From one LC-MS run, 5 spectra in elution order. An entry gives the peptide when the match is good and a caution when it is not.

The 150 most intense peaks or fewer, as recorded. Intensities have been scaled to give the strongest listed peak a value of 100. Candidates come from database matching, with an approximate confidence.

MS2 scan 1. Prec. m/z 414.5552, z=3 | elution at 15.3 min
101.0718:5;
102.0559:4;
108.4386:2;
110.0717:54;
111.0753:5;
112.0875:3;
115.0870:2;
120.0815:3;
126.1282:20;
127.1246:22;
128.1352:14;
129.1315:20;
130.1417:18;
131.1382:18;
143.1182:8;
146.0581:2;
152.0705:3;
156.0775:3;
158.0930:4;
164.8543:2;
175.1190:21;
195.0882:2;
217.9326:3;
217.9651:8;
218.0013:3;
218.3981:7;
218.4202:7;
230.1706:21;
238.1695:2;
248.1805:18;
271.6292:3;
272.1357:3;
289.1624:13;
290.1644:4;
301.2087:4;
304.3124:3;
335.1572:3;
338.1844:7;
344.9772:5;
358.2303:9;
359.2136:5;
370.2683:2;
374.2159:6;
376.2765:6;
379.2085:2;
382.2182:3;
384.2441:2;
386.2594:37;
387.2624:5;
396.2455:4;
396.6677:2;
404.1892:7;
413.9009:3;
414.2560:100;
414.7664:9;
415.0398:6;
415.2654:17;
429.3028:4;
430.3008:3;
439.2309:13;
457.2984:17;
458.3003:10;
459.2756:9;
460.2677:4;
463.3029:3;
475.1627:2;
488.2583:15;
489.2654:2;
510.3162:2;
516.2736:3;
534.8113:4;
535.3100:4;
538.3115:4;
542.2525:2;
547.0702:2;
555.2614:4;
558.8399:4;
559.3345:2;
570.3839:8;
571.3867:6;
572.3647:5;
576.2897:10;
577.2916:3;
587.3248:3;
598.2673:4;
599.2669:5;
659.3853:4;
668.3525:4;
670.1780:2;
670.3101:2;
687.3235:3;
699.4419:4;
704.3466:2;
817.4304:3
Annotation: -
Proposed sequence: no peptide assigned

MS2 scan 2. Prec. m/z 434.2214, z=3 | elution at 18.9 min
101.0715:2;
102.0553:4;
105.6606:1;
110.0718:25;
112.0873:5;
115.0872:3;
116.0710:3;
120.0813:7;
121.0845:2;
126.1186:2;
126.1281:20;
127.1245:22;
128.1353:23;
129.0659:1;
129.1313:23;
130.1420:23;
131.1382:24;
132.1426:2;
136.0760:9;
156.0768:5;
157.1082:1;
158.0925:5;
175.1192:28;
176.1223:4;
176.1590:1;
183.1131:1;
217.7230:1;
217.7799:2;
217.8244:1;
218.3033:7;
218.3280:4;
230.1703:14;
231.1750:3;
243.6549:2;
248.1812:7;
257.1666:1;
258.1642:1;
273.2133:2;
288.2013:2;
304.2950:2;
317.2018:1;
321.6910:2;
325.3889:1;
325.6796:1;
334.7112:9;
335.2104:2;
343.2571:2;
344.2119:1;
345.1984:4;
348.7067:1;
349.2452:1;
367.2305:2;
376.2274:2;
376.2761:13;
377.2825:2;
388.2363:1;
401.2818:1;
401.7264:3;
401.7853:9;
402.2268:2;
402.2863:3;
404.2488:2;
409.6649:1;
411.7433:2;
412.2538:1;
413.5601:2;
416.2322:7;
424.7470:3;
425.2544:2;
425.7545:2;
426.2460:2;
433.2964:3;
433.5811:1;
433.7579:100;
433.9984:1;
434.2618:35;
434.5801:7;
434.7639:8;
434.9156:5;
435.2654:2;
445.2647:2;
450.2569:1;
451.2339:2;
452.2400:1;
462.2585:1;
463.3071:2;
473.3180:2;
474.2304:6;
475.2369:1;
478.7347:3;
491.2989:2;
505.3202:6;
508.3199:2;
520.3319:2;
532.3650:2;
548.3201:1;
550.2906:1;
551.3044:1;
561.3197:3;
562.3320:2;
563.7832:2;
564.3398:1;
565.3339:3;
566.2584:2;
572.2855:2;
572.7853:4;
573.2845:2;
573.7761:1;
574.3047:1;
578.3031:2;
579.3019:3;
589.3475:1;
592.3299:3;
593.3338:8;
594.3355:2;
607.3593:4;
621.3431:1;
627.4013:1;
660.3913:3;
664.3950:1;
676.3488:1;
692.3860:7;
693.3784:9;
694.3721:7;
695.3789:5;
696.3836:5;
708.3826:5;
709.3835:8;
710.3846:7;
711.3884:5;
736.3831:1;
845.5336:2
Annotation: 175.1192 -> y1, 566.2584 -> y4, 478.7347 -> y7^2, 345.1984 -> b1, 416.2322 -> b2, 579.3019 -> b3, 563.7832 -> b7^2, 157.1082 -> y1-H2O, 158.0925 -> y1-NH3, 317.2018 -> a1, 388.2363 -> a2, 551.3044 -> a3, 102.0553 -> E immonium, 112.0873 -> R-NH3 immonium, 120.0813 -> F immonium, 136.0760 -> Y immonium, 230.1703 -> tag ion, 126.1186 -> reporter ion, 126.1281 -> reporter ion, 127.1245 -> reporter ion, 128.1353 -> reporter ion, 129.1313 -> reporter ion, 130.1420 -> reporter ion, 131.1382 -> reporter ion, 121.0845 -> F immonium isotope, 132.1426 -> reporter ion isotope, 176.1223 -> y1 isotope, 231.1750 -> tag ion isotope
Proposed sequence: [TMT6plex]-DAYREFDR
Match probability: 45%
Runners-up: nothing close

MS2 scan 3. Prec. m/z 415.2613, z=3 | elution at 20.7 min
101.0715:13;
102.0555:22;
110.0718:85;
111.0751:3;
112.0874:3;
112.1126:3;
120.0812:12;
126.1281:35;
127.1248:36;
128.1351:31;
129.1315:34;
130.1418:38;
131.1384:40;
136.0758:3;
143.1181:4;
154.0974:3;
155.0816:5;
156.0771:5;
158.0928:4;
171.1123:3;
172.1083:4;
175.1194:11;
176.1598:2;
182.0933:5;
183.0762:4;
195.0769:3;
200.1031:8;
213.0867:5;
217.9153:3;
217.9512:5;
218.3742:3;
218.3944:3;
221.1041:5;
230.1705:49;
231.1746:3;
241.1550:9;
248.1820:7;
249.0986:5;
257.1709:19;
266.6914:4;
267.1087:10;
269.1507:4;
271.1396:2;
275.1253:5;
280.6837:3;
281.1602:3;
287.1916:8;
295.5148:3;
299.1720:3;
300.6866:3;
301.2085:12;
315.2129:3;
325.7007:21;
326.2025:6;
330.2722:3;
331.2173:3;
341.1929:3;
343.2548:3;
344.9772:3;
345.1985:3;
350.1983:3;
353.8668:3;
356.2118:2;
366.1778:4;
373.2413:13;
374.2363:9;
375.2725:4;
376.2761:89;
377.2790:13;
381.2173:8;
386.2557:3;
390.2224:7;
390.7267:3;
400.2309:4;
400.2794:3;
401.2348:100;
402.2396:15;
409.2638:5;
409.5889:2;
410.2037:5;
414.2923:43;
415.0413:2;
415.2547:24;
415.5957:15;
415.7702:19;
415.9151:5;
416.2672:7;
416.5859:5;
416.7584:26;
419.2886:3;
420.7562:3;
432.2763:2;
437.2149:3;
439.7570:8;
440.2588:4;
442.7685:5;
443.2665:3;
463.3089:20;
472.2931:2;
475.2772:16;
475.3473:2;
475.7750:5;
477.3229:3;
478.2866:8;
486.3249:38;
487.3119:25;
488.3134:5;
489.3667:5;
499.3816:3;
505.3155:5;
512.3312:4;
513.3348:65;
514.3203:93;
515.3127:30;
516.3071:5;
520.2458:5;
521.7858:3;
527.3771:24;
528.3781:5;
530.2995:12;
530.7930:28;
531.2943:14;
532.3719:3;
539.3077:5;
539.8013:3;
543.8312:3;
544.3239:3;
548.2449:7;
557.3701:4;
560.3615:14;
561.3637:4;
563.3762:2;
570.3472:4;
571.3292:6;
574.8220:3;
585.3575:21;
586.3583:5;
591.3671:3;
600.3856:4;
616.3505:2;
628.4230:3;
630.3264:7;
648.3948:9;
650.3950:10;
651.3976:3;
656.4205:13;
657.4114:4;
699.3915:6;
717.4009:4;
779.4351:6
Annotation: -
Proposed sequence: unknown

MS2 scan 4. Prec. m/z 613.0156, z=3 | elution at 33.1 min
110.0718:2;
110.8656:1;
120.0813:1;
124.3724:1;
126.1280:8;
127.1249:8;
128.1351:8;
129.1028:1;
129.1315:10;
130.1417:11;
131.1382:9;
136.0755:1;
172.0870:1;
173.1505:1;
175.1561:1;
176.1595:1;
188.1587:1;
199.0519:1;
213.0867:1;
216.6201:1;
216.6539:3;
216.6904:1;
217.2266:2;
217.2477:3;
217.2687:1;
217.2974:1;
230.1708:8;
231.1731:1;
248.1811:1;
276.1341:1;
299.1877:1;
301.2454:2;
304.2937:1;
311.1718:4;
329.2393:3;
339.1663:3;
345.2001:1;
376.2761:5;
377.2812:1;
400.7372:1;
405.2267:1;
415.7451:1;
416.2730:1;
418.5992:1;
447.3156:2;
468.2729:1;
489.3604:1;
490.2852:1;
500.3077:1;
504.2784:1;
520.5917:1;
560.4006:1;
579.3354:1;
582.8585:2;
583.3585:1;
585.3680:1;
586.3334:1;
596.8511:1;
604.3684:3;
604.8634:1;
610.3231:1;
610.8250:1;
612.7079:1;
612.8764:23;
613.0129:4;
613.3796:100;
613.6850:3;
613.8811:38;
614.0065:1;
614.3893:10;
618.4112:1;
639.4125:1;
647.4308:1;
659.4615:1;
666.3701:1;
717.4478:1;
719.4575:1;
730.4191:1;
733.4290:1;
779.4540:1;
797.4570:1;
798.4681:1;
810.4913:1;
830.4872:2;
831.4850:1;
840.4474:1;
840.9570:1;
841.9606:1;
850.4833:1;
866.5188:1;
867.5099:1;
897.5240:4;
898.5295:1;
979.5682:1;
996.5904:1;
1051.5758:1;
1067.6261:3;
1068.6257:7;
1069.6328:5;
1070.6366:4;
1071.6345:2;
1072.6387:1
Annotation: 376.2761 -> y1, 489.3604 -> y2, 618.4112 -> y3, 733.4290 -> y4, 830.4872 -> y5, 415.7451 -> y5^2, 504.2784 -> b6^2, 610.3231 -> b8^2, 730.4191 -> b4-NH3, 613.0129 -> p^3, 136.0755 -> Y immonium, 230.1708 -> tag ion, 126.1280 -> reporter ion, 127.1249 -> reporter ion, 128.1351 -> reporter ion, 129.1315 -> reporter ion, 130.1417 -> reporter ion, 131.1382 -> reporter ion, 231.1731 -> tag ion isotope, 377.2812 -> y1 isotope, 610.8250 -> b8^2 isotope, 831.4850 -> y5 isotope
Proposed sequence: [TMT6plex]-RYPTPYPDELK[TMT6plex]
Match probability: 60%
Runners-up: nothing close

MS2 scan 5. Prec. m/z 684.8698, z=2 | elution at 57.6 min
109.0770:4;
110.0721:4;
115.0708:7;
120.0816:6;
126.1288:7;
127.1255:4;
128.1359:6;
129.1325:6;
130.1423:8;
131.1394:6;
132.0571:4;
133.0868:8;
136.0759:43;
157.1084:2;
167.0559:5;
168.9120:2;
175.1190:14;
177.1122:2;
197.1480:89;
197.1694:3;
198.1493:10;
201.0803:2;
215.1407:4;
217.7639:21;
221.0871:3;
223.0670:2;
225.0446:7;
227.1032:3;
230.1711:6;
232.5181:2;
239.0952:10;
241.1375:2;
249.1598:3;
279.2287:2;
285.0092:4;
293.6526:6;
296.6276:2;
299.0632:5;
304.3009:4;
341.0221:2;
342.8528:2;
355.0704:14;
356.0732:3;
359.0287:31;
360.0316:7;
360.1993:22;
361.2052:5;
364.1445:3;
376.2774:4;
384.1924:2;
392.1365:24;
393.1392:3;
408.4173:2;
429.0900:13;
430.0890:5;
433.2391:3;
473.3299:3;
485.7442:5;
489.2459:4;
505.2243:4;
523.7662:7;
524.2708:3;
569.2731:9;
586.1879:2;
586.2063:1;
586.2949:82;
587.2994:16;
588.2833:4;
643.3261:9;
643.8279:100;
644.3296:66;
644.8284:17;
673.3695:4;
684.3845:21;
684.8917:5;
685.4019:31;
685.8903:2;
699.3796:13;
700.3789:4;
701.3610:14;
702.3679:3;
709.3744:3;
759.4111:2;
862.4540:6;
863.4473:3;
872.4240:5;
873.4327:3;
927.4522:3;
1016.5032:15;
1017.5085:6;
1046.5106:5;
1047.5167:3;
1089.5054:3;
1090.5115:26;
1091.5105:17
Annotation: -
Proposed sequence: none found

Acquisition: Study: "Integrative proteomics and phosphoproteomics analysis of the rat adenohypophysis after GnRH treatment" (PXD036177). The sample originates from Rattus norvegicus. enzyme=trypsin. Data were collected with HCD fragmentation on Q Exactive HF.